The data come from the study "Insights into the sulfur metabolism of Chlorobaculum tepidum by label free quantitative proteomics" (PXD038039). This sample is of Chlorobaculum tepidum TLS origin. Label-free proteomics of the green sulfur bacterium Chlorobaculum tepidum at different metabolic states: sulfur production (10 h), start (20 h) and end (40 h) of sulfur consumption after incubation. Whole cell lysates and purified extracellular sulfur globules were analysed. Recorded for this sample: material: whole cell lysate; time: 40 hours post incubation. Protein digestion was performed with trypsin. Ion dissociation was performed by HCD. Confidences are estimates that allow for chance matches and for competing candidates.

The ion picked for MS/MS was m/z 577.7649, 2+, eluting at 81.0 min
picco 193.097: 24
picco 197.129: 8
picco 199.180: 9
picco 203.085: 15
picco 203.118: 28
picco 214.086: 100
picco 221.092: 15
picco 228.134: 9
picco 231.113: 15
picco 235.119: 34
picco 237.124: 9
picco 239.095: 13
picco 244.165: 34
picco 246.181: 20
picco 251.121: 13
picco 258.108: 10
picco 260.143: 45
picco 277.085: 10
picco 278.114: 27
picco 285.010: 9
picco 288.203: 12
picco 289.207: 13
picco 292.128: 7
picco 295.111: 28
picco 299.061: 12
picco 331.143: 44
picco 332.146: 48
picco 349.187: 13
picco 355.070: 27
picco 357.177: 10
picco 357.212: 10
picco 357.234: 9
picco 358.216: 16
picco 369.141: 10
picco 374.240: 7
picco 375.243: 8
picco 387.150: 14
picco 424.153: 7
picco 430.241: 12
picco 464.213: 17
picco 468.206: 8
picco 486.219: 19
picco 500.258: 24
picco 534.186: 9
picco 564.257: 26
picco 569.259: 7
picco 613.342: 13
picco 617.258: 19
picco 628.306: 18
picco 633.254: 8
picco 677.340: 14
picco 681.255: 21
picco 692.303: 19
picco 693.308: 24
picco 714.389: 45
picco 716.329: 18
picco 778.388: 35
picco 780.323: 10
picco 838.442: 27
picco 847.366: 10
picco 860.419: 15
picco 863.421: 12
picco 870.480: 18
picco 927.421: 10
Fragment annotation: b2-CH4SO (231.113), y2 (244.165), b2 (295.111), b3 (424.153), b6-CH4SO (617.258), b6 (681.255), b7-CH4SO (716.329), b7 (780.323), b8-CH4SO (847.366), y8 (860.419)
What it could be: {"FM(+15.99)EDAAVMKP": "high"}
Modified residues: oxidation on M2
Chemical formula: C50H79N11O16S2
Monoisotopic mass: 1153.5148 Da
Matched intensity: 15%
Precursor neutral mass: 1153.515 Da
Order not shown by the fragments: F1-M2, D4-A6, K9-P10